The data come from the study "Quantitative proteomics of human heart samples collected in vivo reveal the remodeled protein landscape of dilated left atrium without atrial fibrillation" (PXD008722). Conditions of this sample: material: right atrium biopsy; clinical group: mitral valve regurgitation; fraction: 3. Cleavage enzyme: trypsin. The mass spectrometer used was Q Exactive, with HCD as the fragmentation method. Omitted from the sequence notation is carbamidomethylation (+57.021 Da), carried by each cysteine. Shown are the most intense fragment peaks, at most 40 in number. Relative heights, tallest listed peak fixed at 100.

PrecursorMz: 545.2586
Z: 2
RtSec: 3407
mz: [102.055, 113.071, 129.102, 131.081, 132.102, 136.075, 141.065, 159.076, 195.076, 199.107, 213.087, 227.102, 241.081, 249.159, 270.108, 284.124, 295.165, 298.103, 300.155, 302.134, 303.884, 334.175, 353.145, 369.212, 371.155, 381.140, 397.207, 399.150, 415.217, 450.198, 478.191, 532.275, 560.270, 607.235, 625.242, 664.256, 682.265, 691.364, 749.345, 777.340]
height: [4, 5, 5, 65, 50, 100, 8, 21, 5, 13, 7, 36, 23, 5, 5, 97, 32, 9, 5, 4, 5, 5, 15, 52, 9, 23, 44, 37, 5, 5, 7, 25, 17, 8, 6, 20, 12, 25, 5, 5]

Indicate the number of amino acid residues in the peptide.
10 residues long.

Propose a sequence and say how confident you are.
[-17.0265]-QEGTPEGLYL
Probability correct: 99%

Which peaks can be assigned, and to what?
102.055 -> immonium E; 131.081 -> internal-GT-CO; 132.102 -> y1; 136.075 -> immonium Y; 141.065 -> internal-GT-H2O; 159.076 -> internal-GT; 199.107 -> internal-TP; 213.087 -> a2; 227.102 -> internal-PE; 241.081 -> b2; 270.108 -> a3; 284.124 -> internal-PEG; 295.165 -> y2; 298.103 -> b3; 300.155 -> internal-EGL; 334.175 -> internal-GLY; 371.155 -> a4; 381.140 -> b4-H2O; 397.207 -> internal-PEGL; 399.150 -> b4; 478.191 -> b5-H2O; 560.270 -> internal-PEGLY; 607.235 -> b6-H2O; 625.242 -> b6; 664.256 -> b7-H2O; 682.265 -> b7; 691.364 -> y6; 777.340 -> b8-H2O